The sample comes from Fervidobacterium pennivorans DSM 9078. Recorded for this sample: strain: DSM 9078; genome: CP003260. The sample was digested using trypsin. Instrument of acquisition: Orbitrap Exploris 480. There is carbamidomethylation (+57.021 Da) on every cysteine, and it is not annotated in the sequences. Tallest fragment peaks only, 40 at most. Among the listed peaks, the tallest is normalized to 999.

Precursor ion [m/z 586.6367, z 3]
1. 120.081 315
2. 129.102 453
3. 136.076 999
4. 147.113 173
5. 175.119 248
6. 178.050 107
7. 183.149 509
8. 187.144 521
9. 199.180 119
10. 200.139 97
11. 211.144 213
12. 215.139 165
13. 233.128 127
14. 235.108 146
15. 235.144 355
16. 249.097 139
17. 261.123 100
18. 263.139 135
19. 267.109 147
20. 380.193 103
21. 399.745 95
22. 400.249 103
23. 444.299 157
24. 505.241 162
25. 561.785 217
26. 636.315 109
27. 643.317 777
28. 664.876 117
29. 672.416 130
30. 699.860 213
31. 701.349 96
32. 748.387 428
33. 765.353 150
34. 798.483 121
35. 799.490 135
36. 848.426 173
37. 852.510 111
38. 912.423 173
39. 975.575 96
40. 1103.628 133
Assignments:
mz,ion
175.12,y_1 +R
561.79,y_11^2
643.32,y_12^2 +Y
699.86,y_13^2 +I
748.39,y_14^2 +P
263.14,b_2 +VY
235.14,a_2
136.08,imm(Y)
Top hit: VYPIYGYTGGGADLRR - fairly high
Molecular formula: C80H120N22O23
Calculated mass: 1756.8897 Da
Matched intensity: 38%